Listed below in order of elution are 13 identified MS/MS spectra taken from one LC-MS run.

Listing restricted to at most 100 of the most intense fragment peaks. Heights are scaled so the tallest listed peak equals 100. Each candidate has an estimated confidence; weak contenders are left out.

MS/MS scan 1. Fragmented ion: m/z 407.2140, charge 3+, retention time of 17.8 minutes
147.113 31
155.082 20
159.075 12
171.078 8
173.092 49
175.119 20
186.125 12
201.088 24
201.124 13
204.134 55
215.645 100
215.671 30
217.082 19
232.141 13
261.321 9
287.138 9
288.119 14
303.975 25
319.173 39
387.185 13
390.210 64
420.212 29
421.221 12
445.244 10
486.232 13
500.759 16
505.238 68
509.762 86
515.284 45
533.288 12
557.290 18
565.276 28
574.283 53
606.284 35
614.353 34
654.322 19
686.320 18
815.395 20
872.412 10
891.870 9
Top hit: KVTGEVTDASGR
Posterior probability: 99%
Mods: none
Monoisotopic mass: 1218.6204 Da
Bond coverage: 7 of 11
Ion assignments: y1 175.119, y2 232.141, y3 319.173, y4 390.210, y5 505.238, y6 606.284, b5 515.284, b6 614.353, int(TGE) 288.119

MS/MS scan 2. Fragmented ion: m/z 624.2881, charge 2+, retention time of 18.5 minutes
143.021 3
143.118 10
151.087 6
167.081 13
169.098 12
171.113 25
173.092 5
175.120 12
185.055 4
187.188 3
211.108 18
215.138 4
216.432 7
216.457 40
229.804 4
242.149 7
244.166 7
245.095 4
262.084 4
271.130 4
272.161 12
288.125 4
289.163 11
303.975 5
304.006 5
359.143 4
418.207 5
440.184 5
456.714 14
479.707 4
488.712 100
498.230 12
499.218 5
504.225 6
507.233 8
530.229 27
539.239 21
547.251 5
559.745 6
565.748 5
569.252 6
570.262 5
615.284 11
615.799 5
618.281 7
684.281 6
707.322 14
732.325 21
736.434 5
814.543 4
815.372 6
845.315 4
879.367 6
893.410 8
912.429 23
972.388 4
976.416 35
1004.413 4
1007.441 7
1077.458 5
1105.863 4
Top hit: VATPM[Oxidation]NAEENR
Posterior probability: 99%
Mods: oxidation on M5
Monoisotopic mass: 1246.5612 Da
Bond coverage: 9 of 10
Ion assignments: y1 175.120, y2 289.163, y3 418.207, y4 547.251, y5 618.281, y6 732.325, y7 879.367, y7++ 440.184, y8 976.416, y8++ 488.712, y9 1077.458, y9++ 539.239, b2 171.113, b3 272.161, y4-NH3 530.229, y7-CH4SO 815.372, y8-CH4SO++ 456.714, y8-H2O++ 479.707, y10-H2O++ 565.748, b5-H2O 498.230, a2 143.118, a3 244.166, p-H2O++ 615.284, int(AT) 173.092, int(PM[Oxidation]) 245.095, int(M[Oxidation]N) 262.084

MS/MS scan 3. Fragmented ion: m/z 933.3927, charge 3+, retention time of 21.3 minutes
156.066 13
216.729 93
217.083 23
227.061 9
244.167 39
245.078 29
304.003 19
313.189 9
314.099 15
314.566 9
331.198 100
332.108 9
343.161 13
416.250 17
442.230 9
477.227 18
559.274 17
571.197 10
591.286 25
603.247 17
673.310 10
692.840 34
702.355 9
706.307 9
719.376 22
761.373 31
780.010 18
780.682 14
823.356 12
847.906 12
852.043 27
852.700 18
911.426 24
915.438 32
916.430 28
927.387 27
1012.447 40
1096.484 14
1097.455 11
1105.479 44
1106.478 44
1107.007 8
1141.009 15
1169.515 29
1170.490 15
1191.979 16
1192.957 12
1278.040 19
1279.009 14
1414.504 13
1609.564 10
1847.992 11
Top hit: DESEGAGESDGAGDHPEPSRETGDATPK
Posterior probability: 90%
Mods: none
Monoisotopic mass: 2797.1547 Da
Bond coverage: 11 of 27
Ion assignments: y2 244.167, y4 416.250, y13++ 692.840, y14++ 761.373, y18++ 911.426, y20++ 1012.447, y22++ 1105.479, y23++ 1141.009, y24++ 1169.515, y26+++ 852.043, b2 245.078, b3 332.108, b15 1414.504, b24++ 1191.979, y22-H2O++ 1096.484, b3-H2O 314.099, b6-H2O 571.197, a2 217.083, p-H2O+++ 927.387

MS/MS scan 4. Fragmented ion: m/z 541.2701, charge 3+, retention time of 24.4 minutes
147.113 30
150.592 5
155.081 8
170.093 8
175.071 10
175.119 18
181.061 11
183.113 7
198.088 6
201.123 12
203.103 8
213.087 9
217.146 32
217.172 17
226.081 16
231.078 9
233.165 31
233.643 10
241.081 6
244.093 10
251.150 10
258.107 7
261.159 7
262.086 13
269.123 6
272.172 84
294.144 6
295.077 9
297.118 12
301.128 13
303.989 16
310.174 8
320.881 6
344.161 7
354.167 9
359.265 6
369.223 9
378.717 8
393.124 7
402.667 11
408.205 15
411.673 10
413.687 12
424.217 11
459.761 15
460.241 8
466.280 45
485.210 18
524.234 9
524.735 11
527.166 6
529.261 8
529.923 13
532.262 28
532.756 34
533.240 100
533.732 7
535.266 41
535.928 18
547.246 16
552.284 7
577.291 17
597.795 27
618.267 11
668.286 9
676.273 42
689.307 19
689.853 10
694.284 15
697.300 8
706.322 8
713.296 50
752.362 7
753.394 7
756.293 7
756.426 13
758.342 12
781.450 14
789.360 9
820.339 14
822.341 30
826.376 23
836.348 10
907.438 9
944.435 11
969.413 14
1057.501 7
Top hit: ENALHIETHQNTSK
Posterior probability: 90%
Mods: none
Monoisotopic mass: 1620.7856 Da
Bond coverage: 7 of 13
Ion assignments: y1 147.113, y5 577.291, y7++ 408.205, y8 944.435, y9++ 529.261, y10++ 597.795, y12++ 689.853, y12+++ 460.241, b2 244.093, b2-H2O 226.081, b3-H2O 297.118, p-H2O+++ 535.266

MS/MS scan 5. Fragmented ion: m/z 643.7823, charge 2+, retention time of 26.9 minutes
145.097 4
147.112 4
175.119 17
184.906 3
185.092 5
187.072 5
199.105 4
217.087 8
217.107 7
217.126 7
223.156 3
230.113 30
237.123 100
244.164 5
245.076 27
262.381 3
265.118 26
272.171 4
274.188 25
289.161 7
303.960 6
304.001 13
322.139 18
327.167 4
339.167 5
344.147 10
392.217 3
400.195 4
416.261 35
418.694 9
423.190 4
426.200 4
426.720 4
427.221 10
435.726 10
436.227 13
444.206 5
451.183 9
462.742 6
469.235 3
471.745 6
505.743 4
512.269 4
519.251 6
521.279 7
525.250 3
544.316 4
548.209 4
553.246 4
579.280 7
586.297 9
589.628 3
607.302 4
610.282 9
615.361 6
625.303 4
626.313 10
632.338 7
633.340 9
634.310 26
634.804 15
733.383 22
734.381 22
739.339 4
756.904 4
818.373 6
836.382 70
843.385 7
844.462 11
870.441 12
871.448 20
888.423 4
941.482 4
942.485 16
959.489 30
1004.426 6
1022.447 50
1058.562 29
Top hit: TYGEPESMGTSK
Posterior probability: 99%
Mods: none
Monoisotopic mass: 1285.5496 Da
Bond coverage: 7 of 11
Ion assignments: y1 147.112, y4 392.217, y6 610.282, y7 739.339, y8 836.382, y8++ 418.694, y10 1022.447, b2 265.118, b3 322.139, b4 451.183, y8-H2O 818.373, y10-H2O 1004.426, a2 237.123, a4 423.190
Probable co-eluting peptide: TQVDTQAQQLR/2 at m/z 644.34, with y1 175.119, b2 230.113, y3 416.261, b4 444.206, y4 544.316, y5 615.361, y7 844.462, y8 959.489, y9 1058.562

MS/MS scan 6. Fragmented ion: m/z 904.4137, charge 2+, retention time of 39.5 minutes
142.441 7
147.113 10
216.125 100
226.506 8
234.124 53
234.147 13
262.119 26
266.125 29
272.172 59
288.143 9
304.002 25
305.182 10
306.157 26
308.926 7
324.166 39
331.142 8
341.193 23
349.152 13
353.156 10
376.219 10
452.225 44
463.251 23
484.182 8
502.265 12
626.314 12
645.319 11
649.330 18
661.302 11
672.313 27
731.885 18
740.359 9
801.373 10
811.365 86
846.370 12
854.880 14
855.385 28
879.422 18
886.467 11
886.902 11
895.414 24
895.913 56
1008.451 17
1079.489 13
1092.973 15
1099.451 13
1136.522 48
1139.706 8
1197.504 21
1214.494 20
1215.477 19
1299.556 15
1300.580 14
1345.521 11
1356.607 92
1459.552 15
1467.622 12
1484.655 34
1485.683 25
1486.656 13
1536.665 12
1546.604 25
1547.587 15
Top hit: VSHQGYGAETEFTEPR
Posterior probability: 99%
Mods: none
Monoisotopic mass: 1806.8173 Da
Bond coverage: 11 of 15
Ion assignments: y2 272.172, y4 502.265, y5 649.330, y7 879.422, y8 1008.451, y9 1079.489, y10 1136.522, y12 1356.607, y13 1484.655, y14++ 811.365, y15++ 854.880, b3 324.166, b4 452.225, b6 672.313, b14 1536.665, y13-NH3 1467.622, y15-NH3++ 846.370, b3-H2O 306.157, p-H2O++ 895.414, p-NH3++ 895.913, int(HQ) 266.125, int(QGY) 349.152, int(SHQ) 353.156, y15++ isotope 855.385

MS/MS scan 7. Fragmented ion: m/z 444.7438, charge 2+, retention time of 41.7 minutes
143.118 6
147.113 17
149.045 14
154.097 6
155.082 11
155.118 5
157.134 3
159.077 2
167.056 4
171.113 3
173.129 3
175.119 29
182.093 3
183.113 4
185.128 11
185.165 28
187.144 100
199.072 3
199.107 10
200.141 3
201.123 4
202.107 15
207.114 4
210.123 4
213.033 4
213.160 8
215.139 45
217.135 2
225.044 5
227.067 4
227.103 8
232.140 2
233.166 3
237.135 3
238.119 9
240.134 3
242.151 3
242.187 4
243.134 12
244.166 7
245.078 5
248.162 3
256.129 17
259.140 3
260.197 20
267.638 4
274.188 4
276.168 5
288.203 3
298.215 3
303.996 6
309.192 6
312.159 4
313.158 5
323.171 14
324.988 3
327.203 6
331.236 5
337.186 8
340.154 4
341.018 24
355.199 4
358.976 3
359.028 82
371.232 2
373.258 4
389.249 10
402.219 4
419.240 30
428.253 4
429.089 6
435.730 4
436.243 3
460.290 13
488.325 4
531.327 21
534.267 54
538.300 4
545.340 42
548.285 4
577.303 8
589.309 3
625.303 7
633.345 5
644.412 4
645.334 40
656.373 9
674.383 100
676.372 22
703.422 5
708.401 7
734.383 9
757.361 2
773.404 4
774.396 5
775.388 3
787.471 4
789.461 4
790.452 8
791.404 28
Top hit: EDIASVVR
Posterior probability: 90%
Mods: none
Monoisotopic mass: 887.4712 Da
Bond coverage: 6 of 7
Ion assignments: y1 175.119, y2 274.188, y3 373.258, y4 460.290, y5 531.327, y6 644.412, b2 245.078, b2-H2O 227.067, b3-H2O 340.154
Probable co-eluting peptide: TLEGVITR/2 at m/z 444.76, with b2 215.139, y2 276.168, y3 389.249, y4 488.325, y5 545.340, y6 674.383, y7 787.471

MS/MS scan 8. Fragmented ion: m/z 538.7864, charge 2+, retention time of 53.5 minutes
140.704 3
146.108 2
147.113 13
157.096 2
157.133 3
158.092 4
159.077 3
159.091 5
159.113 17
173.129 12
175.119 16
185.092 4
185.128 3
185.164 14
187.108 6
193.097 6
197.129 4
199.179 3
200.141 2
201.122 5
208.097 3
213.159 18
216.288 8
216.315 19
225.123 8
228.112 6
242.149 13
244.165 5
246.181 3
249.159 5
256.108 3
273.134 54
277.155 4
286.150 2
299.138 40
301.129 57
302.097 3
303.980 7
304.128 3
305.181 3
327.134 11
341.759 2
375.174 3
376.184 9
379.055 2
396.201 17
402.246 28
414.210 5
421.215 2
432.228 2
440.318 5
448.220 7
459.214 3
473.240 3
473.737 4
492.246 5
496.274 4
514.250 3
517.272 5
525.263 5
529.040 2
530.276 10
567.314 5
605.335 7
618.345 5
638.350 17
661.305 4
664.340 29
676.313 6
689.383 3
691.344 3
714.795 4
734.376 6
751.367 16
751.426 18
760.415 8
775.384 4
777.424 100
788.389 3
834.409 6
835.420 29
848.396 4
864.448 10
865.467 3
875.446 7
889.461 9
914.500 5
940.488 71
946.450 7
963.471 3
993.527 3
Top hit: LQTELDMVK
Posterior probability: 90%
Mods: none
Monoisotopic mass: 1075.5583 Da
Bond coverage: 7 of 8
Ion assignments: y1 147.113, y2 246.181, y4 492.246, y5 605.335, y6 734.376, y7 835.420, y8 963.471, b2 242.149, y8-NH3 946.450, y8-H2O++ 473.240, y8-NH3++ 473.737, b2-NH3 225.123, b5-H2O 567.314, p-NH3++ 530.276
Probable co-eluting peptide: HYLFDVQR/2 at m/z 539.28, with y1 175.119, b2 301.129, y3 402.246, b3 414.210, y4 517.272, y5 664.340, b5 676.313, y6 777.424, y7 940.488

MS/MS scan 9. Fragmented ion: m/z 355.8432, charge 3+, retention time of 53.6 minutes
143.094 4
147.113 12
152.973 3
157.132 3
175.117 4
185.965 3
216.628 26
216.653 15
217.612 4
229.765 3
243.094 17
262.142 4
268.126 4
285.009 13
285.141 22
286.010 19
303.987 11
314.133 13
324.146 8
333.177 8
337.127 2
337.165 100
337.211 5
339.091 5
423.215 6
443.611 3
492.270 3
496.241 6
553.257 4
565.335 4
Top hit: WHVFYADK
Posterior probability: 90%
Mods: none
Monoisotopic mass: 1064.5080 Da
Bond coverage: 6 of 7
Ion assignments: y1 147.113, y2 262.142, y3 333.177, y4 496.241, b2 324.146, b3 423.215

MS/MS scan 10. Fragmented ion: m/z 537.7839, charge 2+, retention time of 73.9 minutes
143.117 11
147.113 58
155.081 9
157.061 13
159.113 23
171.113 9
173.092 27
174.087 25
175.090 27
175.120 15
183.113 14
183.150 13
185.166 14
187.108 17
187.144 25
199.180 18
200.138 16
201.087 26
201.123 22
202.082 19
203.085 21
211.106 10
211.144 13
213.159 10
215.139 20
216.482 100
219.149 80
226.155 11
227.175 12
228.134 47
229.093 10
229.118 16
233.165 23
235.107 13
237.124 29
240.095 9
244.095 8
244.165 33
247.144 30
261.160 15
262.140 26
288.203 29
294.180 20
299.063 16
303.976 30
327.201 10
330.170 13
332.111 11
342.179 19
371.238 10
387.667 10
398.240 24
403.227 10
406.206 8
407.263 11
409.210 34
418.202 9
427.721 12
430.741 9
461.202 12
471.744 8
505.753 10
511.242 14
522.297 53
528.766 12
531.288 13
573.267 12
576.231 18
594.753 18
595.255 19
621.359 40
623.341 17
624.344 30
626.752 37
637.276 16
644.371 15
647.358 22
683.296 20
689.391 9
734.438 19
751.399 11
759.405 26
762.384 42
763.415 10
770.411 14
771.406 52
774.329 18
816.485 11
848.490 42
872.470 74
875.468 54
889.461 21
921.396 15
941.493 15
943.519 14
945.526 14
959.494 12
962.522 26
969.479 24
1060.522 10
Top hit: MALDILNER
Posterior probability: 90%
Mods: none
Monoisotopic mass: 1073.5539 Da
Bond coverage: 8 of 8
Ion assignments: y1 175.120, y3 418.202, y4 531.288, y5 644.371, y6 759.405, y8 943.519, b2 203.085, b7 771.406, a2 175.090
Probable co-eluting peptide: LNNLVLFDK/2 at m/z 538.31, with y1 147.113, b2 228.134, y2 262.140, b3 342.179, y3 409.210, y5 621.359, y7 848.490

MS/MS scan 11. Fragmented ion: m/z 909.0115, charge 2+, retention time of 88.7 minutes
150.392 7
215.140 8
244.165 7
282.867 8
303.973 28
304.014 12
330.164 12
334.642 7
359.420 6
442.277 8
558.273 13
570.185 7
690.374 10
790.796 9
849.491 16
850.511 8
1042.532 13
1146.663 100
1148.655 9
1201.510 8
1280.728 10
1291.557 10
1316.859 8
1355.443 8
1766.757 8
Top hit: VETLDIPLSPNPVPVAR
Posterior probability: 90%
Mods: none
Monoisotopic mass: 1816.0094 Da
Bond coverage: 5 of 16
Ion assignments: y4 442.277, y8 849.491, y11 1146.663, b3 330.164, b5 558.273, int(TL) 215.140

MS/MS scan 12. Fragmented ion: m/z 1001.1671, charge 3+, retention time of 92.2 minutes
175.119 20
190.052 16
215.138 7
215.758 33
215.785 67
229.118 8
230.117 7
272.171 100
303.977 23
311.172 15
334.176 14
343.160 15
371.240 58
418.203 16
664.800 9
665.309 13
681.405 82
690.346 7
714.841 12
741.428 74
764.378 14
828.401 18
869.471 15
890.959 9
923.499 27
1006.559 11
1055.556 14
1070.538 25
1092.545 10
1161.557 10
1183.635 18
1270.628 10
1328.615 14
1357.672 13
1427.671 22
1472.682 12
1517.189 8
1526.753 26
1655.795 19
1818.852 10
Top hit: AVYLGELSHDQDVVEYIM[Oxidation]NQPNVVPR
Posterior probability: 90%
Mods: oxidation on M18
Monoisotopic mass: 3000.4651 Da
Bond coverage: 12 of 25
Ion assignments: y1 175.119, y2 272.171, y3 371.240, y6 681.405, y8 923.499, y9 1070.538, y10 1183.635, b3 334.176, b12 1328.615, b12++ 664.800, b13 1427.671, b14 1526.753, b15 1655.795, b15++ 828.401, b16 1818.852, int(VE) 229.118, int(PNV) 311.172, int(QDV) 343.160

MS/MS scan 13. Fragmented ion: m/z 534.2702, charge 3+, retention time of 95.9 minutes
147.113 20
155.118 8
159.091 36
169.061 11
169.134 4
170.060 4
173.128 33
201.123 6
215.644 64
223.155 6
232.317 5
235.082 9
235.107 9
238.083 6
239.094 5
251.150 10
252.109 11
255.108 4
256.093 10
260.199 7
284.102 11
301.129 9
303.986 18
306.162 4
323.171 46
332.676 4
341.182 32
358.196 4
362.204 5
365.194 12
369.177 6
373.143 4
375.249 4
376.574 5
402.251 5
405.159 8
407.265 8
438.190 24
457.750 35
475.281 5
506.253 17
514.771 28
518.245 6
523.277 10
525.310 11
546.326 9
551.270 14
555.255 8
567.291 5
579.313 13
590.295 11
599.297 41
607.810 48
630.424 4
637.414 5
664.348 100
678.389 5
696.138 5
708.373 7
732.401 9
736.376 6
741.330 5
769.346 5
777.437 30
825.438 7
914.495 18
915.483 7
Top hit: EGSIWNHLPC[Carbamidomethyl]FLK
Posterior probability: 99%
Mods: carbamidomethylation on C10
Monoisotopic mass: 1599.7868 Da
Bond coverage: 10 of 12
Ion assignments: y1 147.113, y2 260.199, y3 407.265, y4 567.291, y5 664.348, y5++ 332.676, y6 777.437, y7 914.495, y7++ 457.750, y8++ 514.771, y9++ 607.810, y12++ 736.376, y8-NH3++ 506.253, y9-NH3++ 599.297, b2-H2O 169.061, b3-H2O 256.093, b4-H2O 369.177, b5-H2O 555.255, int(SI-CO) 173.128, int(SI) 201.123, int(HL-CO) 223.155, int(HL) 251.150, int(NH) 252.109, int(WN) 301.129, int(NHL) 365.194, int(PC[Carbamidomethyl]F) 405.159, int(WNH) 438.190, int(LPC[Carbamidomethyl]F) 518.245, int(IWNH) 551.270, Imm-W 159.091

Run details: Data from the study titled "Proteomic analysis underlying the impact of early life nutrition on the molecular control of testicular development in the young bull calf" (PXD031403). Sample origin: Bos taurus. Testis tissue homogenized, digested with PreOmics iST kit; label-free DDA on Q Exactive HF-X with M-Class UPLC, C18 column, 85 min gradient. Sample conditions: material: testes parenchyma. The digesting enzyme was trypsin. Precursors were fragmented using HCD.